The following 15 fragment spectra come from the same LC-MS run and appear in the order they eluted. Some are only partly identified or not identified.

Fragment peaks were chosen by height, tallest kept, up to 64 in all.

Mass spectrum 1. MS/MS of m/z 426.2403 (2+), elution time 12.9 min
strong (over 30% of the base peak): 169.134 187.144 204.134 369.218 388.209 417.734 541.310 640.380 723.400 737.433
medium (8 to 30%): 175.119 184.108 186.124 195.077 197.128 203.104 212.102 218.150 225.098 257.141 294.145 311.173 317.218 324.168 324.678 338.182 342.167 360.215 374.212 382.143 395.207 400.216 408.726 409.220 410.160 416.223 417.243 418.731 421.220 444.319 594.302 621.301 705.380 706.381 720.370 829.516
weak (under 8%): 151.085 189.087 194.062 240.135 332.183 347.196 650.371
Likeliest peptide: NPVSHIGK
Certainty: 0.99
Also possible: none
Modifications: none
Mass error: -0.1 ppm
Source protein: Probable S-adenosylmethionine synthase (mat, O67275)
Location: 309-316
Protein's organism: Aquifex aeolicus
Residues the ladder does not order: S4-H5
Peak labels:
169.134	PV-CO internal
184.108	a2
186.124	y2-H2O
195.077	b2-NH3
197.128	PV internal
204.134	y2
212.102	b2
225.098	SH internal
294.145	b3-NH3
311.173	b3
317.218	y3
324.168	VSH internal
324.678	b6++
338.182	SHI internal
360.215	y7-H2O++
369.218	y7++
395.207	SHIG internal
417.243	prec-H2O++
417.734	prec-NH3++
421.220	PVSH internal
541.310	y5
640.380	y6
705.380	b7
737.433	y7

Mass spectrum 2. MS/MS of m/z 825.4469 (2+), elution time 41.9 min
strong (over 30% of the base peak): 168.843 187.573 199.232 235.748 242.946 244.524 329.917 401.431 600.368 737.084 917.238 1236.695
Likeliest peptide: VAENPQNPVTPEKVK
Certainty: 0.60
Also possible: none
Peak labels:
600.368	y5
1236.695	y11

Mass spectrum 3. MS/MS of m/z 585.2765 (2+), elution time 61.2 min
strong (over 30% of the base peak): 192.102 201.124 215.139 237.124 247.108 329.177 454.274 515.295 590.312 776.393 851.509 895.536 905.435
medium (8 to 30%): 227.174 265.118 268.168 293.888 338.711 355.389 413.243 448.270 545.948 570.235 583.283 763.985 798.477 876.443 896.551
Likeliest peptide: YTEWGSVEAK
Certainty: 0.90
Also possible: none
Modifications: none
Mass error: -1.4 ppm
Source protein: Uncharacterized protein aq_983 (aq_983, O67109)
Location: 259-268
Protein's organism: Aquifex aeolicus
Residues the ladder does not order: Y1-T2, G5-K10
Peak labels:
201.124	y2-NH3
237.124	a2
247.108	b2-H2O
265.118	b2
329.177	y3-H2O
590.312	y6
776.393	y7
905.435	y8

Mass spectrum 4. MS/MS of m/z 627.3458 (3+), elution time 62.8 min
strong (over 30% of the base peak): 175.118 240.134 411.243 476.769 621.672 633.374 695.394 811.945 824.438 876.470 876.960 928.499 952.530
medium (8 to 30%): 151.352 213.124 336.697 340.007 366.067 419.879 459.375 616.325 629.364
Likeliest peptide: KEDIEITVKENAVHVR
Certainty: 0.99
Also possible: none
Modifications: none
Mass error: -0.4 ppm
Source protein: Small heat shock protein (Class I) (hspC, O67316)
Location: 63-78
Protein's organism: Aquifex aeolicus
Residues the ladder does not order: D3-E5, I6-V8, N11-V13, H14-V15
Peak labels:
175.118	y1
240.134	b2-H2O
411.243	y3
476.769	y8++
621.672	prec-NH3+++
633.374	y11++
695.394	y6
811.945	y14++
824.438	y7
876.470	y15++
928.499	b8
952.530	y8

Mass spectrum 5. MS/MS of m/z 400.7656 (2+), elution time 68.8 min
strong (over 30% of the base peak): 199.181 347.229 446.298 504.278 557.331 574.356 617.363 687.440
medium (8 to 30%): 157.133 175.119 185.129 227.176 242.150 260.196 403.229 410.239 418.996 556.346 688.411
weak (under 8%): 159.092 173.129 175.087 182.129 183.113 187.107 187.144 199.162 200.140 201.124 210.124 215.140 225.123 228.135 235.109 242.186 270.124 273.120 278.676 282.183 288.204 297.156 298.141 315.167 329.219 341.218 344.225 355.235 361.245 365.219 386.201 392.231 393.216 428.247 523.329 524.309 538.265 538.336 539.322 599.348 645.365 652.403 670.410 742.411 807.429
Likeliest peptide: LLQVSLK
Certainty: 0.99
Also possible: none
Modifications: none
Mass error: -0.1 ppm
Source protein: HIT domain-containing protein (aq_2159, O67912)
Location: 109-115
Protein's organism: Aquifex aeolicus
Residues the ladder does not order: L6-K7
Peak labels:
173.129	SL-CO internal
183.113	SL-H2O internal
187.107	VS internal
199.181	a2
200.140	QV-CO internal
201.124	SL internal
215.140	y4-NH3++
227.176	b2
228.135	QV internal
242.150	LQ internal
242.186	y2-H2O
260.196	y2
278.676	y5-H2O++
297.156	QVS-H2O internal
315.167	QVS internal
329.219	y3-H2O
341.218	LQV internal
344.225	y6++
347.229	y3
355.235	b3
446.298	y4
523.329	b5-H2O
524.309	b5-NH3
556.346	y5-H2O
557.331	y5-NH3
574.356	y5
670.410	y6-NH3
687.440	y6

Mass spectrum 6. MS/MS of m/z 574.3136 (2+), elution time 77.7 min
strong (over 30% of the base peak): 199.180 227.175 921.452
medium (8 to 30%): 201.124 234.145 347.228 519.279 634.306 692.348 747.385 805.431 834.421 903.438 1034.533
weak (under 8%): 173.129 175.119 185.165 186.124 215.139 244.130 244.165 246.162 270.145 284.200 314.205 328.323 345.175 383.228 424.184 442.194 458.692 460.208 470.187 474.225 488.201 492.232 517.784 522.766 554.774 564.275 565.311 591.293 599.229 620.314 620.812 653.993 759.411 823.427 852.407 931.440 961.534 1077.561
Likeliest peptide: LLSSIDGDSIK
Certainty: 0.99
Also possible: none
Modifications: none
Mass error: -0.5 ppm
Source protein: Mannose-1-phosphate guanyltransferase (mpg, O66933)
Location: 540-550
Protein's organism: Aquifex aeolicus
Residues the ladder does not order: G7-D8, S9-K11
Peak labels:
173.129	LS-CO internal
199.180	a2
201.124	LS internal
227.175	b2
314.205	b3
347.228	y3
383.228	b4-H2O
519.279	y5
565.311	prec-H2O++
634.306	y6
747.385	y7
834.421	y8
903.438	y9-H2O
921.452	y9
1034.533	y10

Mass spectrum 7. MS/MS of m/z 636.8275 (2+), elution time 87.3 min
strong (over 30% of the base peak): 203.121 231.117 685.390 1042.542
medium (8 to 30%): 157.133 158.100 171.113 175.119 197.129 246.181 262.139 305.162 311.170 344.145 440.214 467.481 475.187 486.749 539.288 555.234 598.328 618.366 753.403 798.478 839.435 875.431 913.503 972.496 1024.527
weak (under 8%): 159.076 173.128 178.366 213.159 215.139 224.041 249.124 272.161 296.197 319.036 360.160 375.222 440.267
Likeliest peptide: MVEDIPNVEVK
Certainty: 0.99
Also possible: none
Modifications: none
Mass error: -2.1 ppm
Source protein: Phosphopantetheine adenylyltransferase (coaD, O66614)
Location: 58-68
Protein's organism: Aquifex aeolicus
Residues the ladder does not order: M1-V2, P6-V8, V10-K11
Peak labels:
203.121	a2
231.117	b2
246.181	y2
311.170	PNV internal
344.145	VED internal
360.160	b3
375.222	y3
440.214	DIPN internal
475.187	b4
539.288	PNVEV internal
685.390	y6
798.478	y7
913.503	y8
1024.527	y9-H2O
1042.542	y9

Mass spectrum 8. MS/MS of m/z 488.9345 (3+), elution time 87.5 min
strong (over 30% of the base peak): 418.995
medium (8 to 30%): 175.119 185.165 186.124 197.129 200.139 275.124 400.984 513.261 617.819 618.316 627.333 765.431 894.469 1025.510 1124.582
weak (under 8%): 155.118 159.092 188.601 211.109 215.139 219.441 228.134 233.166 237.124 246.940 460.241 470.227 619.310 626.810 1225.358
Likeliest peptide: VLQVMEEYGLRK
Certainty: 0.90
Also possible: none
Modifications: none
Mass error: +0.7 ppm
Source protein: Phosphoenolpyruvate synthase (ppsA, O67899)
Location: 715-726
Protein's organism: Aquifex aeolicus
Residues the ladder does not order: V1-Q3, E7-K12
Peak labels:
185.165	a2
200.139	y3-NH3++
513.261	y8++
617.819	y10-H2O++
618.316	y10-NH3++
765.431	y6
894.469	y7
1025.510	y8
1124.582	y9

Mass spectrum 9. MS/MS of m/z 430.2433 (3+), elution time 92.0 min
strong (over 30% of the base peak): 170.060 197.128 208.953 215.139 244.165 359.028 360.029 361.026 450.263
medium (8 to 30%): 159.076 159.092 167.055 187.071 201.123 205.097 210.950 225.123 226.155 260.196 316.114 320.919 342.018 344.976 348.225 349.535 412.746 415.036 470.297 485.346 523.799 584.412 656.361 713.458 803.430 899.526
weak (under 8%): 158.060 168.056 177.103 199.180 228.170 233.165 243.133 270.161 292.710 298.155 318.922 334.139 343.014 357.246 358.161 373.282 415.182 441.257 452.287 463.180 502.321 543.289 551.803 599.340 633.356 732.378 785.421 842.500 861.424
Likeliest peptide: ELFGEEVKIPK
Certainty: 0.99
Also possible: none
Modifications: none
Mass error: +0.5 ppm
Source protein: DUF72 domain-containing protein (aq_1408, O67407)
Location: 257-267
Protein's organism: Aquifex aeolicus
Residues the ladder does not order: E1-L2, P10-K11
Peak labels:
215.139	a2
225.123	b2-H2O
226.155	y2-H2O
243.133	b2
244.165	y2
292.710	y5++
316.114	GEE internal
334.139	FGE internal
348.225	y6-H2O++
349.535	y9+++
357.246	y3
358.161	EEV internal
412.746	y7-H2O++
415.182	GEEV internal
441.257	y8-H2O++
450.263	y8++
463.180	FGEE internal
470.297	EVKI internal
485.346	y4
523.799	y9++
584.412	y5
713.458	y6
842.500	y7
899.526	y8
Probably mixed in: WKLEDDEIIK (3+), giving y2 260.196, y3 373.282, y4 502.321, y6 732.378, y7 861.424

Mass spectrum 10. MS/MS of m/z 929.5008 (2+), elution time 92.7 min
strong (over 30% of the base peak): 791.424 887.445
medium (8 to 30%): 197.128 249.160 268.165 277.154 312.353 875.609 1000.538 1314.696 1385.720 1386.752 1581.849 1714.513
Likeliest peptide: LYPVASNLIPADKEAEK
Certainty: 0.90
Also possible: none
Modifications: none
Mass error: -0.7 ppm
Source protein: Sulfur oxidation protein SoxB (soxB, O67671)
Location: 354-370
Protein's organism: Aquifex aeolicus
Residues the ladder does not order: L1-Y2, P3-V4, S6-L8, P10-K17
Peak labels:
197.128	PV internal
249.160	a2
268.165	PVA internal
277.154	b2
791.424	y15++
887.445	y8
1000.538	y9
1314.696	y12
1385.720	y13
1581.849	y15

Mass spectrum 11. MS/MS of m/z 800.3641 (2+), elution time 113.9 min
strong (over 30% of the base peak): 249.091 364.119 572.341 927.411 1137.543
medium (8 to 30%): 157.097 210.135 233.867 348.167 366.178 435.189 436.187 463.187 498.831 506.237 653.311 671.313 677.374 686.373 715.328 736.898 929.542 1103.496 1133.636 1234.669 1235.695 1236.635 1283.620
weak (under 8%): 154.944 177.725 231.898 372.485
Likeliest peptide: M[Oxidation]TDVPLPDEEYFK
Certainty: 0.90
Also possible: none
Modifications: oxidation on M1
Mass error: -2.4 ppm
Source protein: Putative arsenical pump-driving ATPase 1 (arsA1, O66908)
Location: 179-191
Protein's organism: Aquifex aeolicus
Residues the ladder does not order: M1-T2, P5-L6, P7-D8, E9-K13
Peak labels:
249.091	b2
364.119	b3
435.189	a4
463.187	b4
715.328	y5
927.411	y7
1137.543	y9
1236.635	y10
Probably mixed in: EVHTGFPFIPGSAIK (2+), giving b3 366.178, y6 572.341, b6 671.313, y9 929.542, y11 1133.636

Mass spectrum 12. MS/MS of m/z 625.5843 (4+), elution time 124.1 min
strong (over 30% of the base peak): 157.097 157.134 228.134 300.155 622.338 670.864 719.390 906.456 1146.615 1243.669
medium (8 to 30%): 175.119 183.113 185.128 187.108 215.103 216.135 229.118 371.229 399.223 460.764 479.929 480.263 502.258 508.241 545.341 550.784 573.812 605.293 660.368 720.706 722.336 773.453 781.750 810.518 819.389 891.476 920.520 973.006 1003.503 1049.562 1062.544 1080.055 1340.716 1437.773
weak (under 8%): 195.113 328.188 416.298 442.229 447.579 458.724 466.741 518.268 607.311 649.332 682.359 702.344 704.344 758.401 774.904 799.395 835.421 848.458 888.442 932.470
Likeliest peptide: GVALDVYSKEPPPPEFIDELKR
Certainty: 0.99
Also possible: none
Modifications: none
Mass error: +1.0 ppm
Source protein: D-3-phosphoglycerate dehydrogenase (serA, O67741)
Location: 253-274
Protein's organism: Aquifex aeolicus
Residues the ladder does not order: G1-V2, D5-V6, S8-E10, L20-K21
Peak labels:
157.097	b2
157.134	AL-CO internal
175.119	y1
185.128	AL internal
187.108	DV-CO internal
195.113	PP internal
215.103	DV internal
216.135	SK internal
228.134	b3
229.118	LD internal
300.155	ALD internal
328.188	LDV internal
371.229	ELK internal
399.223	VALD internal
416.298	y3
442.229	SKEP internal
447.579	y11+++
460.764	y7++
479.929	y12+++
480.263	y12+++ M+1
508.241	YSKE internal
545.341	y4
573.812	y9++
622.338	y10++
660.368	y5
670.864	y11++
719.390	y12++
773.453	y6
774.904	y13-H2O++
781.750	y20+++
891.476	y15++
920.520	y7
973.006	y16++
1049.562	y8
1062.544	b10
1080.055	y18++
1146.615	y9
1243.669	y10
1340.716	y11
1437.773	y12

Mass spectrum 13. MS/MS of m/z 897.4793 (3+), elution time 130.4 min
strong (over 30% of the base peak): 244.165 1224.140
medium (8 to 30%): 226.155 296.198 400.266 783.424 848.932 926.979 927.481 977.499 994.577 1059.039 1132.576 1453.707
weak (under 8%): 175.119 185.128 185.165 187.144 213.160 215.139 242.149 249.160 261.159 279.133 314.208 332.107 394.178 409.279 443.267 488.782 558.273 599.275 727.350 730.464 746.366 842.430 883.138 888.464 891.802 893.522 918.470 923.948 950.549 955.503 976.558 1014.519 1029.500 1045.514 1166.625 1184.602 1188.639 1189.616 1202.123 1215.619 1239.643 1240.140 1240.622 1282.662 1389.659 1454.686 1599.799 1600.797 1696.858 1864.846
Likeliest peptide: RLVTIFYTPPIGEFVDRTPEDPK
Certainty: 0.90
Also possible: none
Modifications: none
Mass error: +1.7 ppm
Source protein: Metallophosphoesterase TT1561-like domain-containing protein (aq_1956, O67769)
Location: 175-197
Protein's organism: Aquifex aeolicus
Residues the ladder does not order: R1-F6, P10-I11, G12-D16, R17-E20, P22-K23
Peak labels:
185.165	LV-CO internal
187.144	TI-CO internal
213.160	LV internal
215.139	TI internal
226.155	y2-H2O
244.165	y2
261.159	IF internal
296.198	LVT-H2O internal
314.208	LVT internal
488.782	b8-H2O++
730.464	b6
842.430	y7
848.932	y15++
891.802	prec-NH3+++
893.522	b7
976.558	b8-H2O
994.577	b8
1045.514	y18-H2O++
1166.625	b20++
1202.123	y21-H2O++
1215.619	b21-NH3++
1224.140	b21++
1389.659	y12
1599.799	y14
1600.797	y14 M+1
1696.858	y15

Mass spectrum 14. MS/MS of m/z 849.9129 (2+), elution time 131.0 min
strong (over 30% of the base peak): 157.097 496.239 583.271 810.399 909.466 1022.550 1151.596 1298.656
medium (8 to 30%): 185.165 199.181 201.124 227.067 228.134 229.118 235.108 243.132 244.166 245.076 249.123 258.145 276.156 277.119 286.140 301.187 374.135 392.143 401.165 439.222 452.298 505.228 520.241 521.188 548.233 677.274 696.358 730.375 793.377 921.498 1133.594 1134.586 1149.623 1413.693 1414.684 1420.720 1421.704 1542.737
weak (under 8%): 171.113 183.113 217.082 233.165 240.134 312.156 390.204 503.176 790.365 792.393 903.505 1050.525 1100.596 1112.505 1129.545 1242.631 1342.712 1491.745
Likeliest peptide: GVEDFELVNLSGYEK
Certainty: 0.99
Also possible: none
Modifications: none
Mass error: -2.1 ppm
Source protein: Malate dehydrogenase 2 (mdh2, O67581)
Location: 296-310
Protein's organism: Aquifex aeolicus
Residues the ladder does not order: G1-V2, E14-K15
Peak labels:
157.097	b2
183.113	LS-H2O internal
201.124	LS internal
217.082	ED-CO internal
227.067	ED-H2O internal
228.134	NL internal
229.118	VE internal
243.132	EL internal
245.076	ED internal
249.123	FE-CO internal
258.145	a3
276.156	y2
277.119	FE internal
286.140	b3
374.135	EDF-H2O internal
390.204	FEL internal
392.143	EDF internal
401.165	b4
439.222	y3
496.239	y4
505.228	DFEL internal
520.241	a5
521.188	EDFE internal
548.233	b5
583.271	y5
677.274	b6
696.358	y6
790.365	b7
792.393	y7-H2O
793.377	y7-NH3
810.399	y7
909.466	y8
1022.550	y9
1133.594	y10-H2O
1134.586	y10-NH3
1151.596	y10
1298.656	y11
1413.693	y12
1542.737	y13

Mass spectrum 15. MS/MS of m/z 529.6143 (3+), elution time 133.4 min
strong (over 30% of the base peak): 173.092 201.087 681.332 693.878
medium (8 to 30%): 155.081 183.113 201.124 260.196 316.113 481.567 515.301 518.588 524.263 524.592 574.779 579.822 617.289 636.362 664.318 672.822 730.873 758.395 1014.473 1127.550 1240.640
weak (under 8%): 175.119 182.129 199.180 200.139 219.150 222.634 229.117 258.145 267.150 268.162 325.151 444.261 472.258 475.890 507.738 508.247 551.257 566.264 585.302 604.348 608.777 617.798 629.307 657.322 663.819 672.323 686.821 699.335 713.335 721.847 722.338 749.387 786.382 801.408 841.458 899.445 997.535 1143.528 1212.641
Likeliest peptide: AEDLEERIEEILK
Certainty: 0.99
Also possible: none
Modifications: none
Mass error: +0.7 ppm
Source protein: DNA repair protein RecN (recN, O66834)
Location: 345-357
Protein's organism: Aquifex aeolicus
Residues the ladder does not order: E6-I11, L12-K13
Peak labels:
173.092	a2
201.087	b2
260.196	y2
316.113	b3
515.301	y8++
579.822	y9++
636.362	y10++
664.318	b11++
693.878	y11++
749.387	y12-H2O++
758.395	y12++

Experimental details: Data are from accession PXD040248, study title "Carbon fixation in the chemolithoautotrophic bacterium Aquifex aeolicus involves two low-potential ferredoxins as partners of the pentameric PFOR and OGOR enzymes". The sample is from Aquifex aeolicus. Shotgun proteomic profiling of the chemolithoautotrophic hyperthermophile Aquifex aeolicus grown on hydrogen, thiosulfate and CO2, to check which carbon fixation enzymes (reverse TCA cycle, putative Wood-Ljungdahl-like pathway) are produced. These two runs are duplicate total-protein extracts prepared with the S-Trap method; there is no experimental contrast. Protein cleavage by trypsin. Fragment spectra were generated by HCD and measured on Q Exactive.